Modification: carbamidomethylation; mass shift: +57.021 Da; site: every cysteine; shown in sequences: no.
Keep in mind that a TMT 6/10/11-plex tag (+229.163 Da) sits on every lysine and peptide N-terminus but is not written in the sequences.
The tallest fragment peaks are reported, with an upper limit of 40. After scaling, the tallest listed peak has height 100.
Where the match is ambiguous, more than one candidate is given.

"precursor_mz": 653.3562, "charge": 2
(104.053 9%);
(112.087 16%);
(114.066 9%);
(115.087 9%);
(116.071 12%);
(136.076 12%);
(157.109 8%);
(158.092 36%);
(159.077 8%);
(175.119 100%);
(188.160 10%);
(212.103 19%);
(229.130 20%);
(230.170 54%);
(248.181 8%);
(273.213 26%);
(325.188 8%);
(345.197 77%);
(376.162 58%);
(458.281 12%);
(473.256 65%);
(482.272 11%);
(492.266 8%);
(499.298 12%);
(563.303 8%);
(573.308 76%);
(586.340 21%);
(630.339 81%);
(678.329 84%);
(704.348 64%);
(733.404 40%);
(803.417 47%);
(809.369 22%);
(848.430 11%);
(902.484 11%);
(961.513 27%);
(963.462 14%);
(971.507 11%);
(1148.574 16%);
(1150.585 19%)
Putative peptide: DLN[Deamidated]MVVSAAR [0.99]
Mods: deamidation on N3; Molecular formula: C52[13C]4H97N14[15N]O18S; Calculated mass: 1304.6961 Da; Bonds covered: 7 of 9; From protein: Titin (Ttn, A2ASS6); Position in protein: 33322-33331; Taxon: Mus musculus; Order taken from the database: S7-A9
Labelled peaks: 104.05 (M immonium), 112.09 (R-NH3 immonium), 157.11 (y1-H2O), 158.09 (y1-NH3), 159.08 (internal SA), 175.12 (y1), 229.13 (y2-NH3), 230.17 (whole tag), 345.20 (b1), 458.28 (b2), 573.31 (b3), 704.35 (b4), 733.40 (y7), 803.42 (b5), 848.43 (y8), 902.48 (b6), 961.51 (y9), 971.51 (b7-H2O)

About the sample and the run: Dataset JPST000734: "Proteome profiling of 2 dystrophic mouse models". The specimen is from Mus musculus. Digestion was done with trypsin. MS/MS on Q Exactive, fragmentation by HCD.